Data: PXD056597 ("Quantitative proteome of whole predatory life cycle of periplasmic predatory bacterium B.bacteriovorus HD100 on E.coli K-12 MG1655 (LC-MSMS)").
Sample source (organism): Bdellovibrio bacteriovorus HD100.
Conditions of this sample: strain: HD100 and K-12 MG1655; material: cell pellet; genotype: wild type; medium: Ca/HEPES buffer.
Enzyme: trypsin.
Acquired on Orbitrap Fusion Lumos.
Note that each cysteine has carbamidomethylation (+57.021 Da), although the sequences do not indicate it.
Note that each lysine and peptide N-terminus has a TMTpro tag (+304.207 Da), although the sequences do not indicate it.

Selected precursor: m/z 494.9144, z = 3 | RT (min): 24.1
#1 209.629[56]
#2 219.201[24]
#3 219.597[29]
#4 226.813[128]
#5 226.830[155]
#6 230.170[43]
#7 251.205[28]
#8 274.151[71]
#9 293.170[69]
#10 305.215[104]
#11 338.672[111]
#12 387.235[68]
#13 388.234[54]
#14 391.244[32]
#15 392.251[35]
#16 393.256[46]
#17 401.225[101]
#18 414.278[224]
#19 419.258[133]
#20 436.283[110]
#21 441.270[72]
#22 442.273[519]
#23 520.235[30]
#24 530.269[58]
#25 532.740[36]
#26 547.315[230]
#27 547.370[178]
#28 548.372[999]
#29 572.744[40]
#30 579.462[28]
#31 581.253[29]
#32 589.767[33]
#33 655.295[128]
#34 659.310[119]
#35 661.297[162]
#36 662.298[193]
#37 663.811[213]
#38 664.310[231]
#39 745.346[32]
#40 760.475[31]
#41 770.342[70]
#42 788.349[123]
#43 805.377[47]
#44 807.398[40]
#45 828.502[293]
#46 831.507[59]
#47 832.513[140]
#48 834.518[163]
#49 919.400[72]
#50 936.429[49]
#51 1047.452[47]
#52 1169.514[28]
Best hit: NQMEEESRR [confident, 99%]
Modified residues: only the fixed ones
Molecular formula: C52[13C]7H100N18[15N]2O22S
Calculated mass: 1481.7217 Da
Intensity explained: 21%
Cleavages seen: 6 of 8
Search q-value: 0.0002
Protein's organism: Bdellovibrio bacteriovorus
Neutral mass: 1481.721 Da
Residues whose order the peaks leave open: S7-R9
What each peak is: 209.629 is y(3)(2+), 274.151 is y(4)(2+), 305.215 is intact tag, 338.672 is y(5)(2+), 401.225 is y(3)-NH3, 419.258 is b(1), 530.269 is y(4)-NH3, 532.740 is y(8)(2+), 547.315 is b(2), 659.310 is y(5)-NH3, 788.349 is y(6)-NH3, 805.377 is y(6), 807.398 is b(4), 1047.452 is y(8)-NH3